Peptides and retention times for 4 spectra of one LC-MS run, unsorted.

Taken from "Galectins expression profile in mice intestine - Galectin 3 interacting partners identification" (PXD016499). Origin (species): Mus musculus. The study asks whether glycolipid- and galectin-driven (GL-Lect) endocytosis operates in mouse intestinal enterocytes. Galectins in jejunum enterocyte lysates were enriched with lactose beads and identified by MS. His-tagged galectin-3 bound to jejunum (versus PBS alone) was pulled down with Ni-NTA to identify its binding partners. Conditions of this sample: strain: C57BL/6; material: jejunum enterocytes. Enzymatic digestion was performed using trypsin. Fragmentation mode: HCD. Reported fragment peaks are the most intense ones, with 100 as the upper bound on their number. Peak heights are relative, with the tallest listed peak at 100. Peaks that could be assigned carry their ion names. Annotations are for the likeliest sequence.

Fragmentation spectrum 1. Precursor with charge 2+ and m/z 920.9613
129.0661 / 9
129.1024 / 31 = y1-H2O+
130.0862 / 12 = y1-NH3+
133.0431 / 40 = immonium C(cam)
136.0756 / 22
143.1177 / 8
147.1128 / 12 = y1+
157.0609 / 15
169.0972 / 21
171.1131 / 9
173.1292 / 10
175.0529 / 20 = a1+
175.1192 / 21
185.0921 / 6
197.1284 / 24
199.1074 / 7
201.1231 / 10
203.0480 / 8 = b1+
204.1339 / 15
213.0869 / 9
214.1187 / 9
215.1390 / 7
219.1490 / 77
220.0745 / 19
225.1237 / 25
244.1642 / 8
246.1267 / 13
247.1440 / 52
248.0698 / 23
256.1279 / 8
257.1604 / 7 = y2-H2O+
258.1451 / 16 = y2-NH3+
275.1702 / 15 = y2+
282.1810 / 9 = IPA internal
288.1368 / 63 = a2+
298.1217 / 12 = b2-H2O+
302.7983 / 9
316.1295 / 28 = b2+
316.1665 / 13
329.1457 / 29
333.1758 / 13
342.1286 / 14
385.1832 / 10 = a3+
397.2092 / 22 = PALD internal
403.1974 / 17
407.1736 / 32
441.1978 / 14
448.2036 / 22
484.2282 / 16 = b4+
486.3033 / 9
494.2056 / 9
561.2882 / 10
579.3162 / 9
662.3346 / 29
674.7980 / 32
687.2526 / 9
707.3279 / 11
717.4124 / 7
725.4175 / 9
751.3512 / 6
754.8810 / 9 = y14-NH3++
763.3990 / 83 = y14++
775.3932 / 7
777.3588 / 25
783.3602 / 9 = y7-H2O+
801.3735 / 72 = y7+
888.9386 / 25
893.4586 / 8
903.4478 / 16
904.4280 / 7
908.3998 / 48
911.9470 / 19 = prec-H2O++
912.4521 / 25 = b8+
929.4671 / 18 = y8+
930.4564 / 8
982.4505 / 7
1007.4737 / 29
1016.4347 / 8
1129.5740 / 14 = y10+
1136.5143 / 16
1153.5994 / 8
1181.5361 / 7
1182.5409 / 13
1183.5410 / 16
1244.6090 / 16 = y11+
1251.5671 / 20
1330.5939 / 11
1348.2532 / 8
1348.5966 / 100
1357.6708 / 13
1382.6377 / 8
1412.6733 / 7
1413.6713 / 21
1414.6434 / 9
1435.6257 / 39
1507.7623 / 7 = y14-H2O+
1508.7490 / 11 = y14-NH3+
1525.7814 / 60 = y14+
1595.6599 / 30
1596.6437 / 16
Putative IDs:
#1 [+42.0106]-C[+57.0215]IPALDSLKPANEDQK (90%)
RT: 72.3 min

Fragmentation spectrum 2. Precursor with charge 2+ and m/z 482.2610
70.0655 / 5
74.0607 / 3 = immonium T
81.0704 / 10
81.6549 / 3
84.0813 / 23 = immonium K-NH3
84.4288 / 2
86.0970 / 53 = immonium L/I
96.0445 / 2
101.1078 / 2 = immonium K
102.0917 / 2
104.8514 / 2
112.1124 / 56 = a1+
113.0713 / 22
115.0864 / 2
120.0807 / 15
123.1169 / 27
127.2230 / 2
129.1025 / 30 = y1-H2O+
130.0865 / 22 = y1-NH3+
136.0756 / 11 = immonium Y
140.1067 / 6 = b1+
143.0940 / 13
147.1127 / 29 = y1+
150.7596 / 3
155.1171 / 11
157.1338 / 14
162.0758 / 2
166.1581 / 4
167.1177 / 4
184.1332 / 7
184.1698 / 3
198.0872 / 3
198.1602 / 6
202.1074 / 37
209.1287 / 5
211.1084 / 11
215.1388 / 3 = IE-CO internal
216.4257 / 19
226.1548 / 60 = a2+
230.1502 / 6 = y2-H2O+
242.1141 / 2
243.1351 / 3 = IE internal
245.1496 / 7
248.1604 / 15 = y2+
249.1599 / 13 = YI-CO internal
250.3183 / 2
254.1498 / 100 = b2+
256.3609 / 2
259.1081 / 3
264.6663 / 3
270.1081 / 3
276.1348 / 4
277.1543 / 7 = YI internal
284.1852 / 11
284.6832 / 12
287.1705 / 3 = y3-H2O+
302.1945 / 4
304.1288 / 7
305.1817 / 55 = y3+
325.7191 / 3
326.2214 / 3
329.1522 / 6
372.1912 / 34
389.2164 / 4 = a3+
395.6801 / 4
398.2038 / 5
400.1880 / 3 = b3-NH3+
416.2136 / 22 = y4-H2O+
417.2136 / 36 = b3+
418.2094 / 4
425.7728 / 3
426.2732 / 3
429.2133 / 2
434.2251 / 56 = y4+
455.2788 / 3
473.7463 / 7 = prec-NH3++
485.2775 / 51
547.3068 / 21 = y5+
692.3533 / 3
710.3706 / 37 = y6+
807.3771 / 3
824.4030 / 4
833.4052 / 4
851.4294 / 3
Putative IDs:
#1 [+26.0157]-LNYIEGTK (90%)
RT: 54.6 min

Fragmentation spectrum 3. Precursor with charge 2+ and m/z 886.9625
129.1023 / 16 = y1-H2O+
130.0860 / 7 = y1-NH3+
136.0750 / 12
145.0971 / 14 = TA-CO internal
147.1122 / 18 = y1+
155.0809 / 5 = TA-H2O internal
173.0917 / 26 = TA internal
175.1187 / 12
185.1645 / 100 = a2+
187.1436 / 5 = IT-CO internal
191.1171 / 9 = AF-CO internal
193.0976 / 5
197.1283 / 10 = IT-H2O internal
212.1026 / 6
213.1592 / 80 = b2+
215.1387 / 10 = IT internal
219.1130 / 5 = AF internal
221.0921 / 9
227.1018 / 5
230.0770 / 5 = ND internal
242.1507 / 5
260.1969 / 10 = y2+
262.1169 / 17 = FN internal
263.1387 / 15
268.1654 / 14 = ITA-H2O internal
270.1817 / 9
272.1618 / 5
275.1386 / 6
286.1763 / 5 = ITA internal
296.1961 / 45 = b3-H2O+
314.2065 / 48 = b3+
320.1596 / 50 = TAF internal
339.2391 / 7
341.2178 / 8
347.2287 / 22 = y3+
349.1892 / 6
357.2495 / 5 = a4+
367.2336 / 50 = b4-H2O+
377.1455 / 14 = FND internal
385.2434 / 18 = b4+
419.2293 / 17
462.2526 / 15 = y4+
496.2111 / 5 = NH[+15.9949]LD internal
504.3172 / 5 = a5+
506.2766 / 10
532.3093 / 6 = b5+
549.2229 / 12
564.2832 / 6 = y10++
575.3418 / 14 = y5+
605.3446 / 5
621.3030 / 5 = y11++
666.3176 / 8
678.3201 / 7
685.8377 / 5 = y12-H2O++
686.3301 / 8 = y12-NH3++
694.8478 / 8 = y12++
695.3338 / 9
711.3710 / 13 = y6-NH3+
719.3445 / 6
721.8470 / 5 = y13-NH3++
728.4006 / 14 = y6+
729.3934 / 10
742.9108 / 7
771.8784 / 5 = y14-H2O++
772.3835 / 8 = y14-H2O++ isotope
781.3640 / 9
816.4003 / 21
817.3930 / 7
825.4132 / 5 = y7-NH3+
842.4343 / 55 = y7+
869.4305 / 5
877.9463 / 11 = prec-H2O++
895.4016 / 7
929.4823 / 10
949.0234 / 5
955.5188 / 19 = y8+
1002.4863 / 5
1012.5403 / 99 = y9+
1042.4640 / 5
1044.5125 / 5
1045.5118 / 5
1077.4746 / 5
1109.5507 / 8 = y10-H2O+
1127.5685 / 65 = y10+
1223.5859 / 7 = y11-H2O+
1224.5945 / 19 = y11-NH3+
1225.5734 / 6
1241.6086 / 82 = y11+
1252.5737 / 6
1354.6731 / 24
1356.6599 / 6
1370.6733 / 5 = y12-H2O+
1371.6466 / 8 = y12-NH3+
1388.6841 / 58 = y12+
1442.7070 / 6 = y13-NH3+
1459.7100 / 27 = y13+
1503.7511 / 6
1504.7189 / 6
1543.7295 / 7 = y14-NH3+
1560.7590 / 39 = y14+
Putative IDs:
#1 VITAFNDGLNH[+15.9949]LDSLK (90%)
RT: 78.4 min

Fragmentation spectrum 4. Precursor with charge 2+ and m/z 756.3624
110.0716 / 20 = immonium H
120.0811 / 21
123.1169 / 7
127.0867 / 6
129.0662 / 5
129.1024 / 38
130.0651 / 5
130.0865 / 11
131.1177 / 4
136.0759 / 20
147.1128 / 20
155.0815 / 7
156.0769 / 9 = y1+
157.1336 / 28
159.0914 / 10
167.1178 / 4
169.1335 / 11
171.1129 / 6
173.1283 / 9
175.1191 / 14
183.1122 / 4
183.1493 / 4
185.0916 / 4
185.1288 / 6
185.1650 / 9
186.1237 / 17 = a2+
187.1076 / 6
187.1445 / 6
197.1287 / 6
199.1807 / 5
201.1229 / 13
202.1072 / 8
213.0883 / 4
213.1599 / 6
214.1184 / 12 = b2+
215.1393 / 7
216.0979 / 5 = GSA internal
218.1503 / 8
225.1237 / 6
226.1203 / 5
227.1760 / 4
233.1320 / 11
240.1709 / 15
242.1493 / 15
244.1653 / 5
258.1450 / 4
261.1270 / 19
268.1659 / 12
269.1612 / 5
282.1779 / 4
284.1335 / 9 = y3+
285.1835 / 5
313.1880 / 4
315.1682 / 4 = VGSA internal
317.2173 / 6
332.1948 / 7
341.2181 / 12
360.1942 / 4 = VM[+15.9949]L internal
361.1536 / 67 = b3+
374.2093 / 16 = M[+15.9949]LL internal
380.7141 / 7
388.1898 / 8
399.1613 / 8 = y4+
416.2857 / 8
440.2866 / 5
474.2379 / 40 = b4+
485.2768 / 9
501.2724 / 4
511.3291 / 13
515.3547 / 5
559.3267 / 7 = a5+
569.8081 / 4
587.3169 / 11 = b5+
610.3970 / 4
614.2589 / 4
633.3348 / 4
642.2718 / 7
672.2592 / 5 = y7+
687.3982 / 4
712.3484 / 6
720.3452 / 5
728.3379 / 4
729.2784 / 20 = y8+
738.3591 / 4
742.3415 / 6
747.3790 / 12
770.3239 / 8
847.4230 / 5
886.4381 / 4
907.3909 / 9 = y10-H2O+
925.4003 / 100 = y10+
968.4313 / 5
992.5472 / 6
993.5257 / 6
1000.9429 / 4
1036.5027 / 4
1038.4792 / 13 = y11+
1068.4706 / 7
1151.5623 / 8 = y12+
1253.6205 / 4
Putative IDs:
#1 NVM[+15.9949]LLPVGSADDGAH (99%)
RT: 63.8 min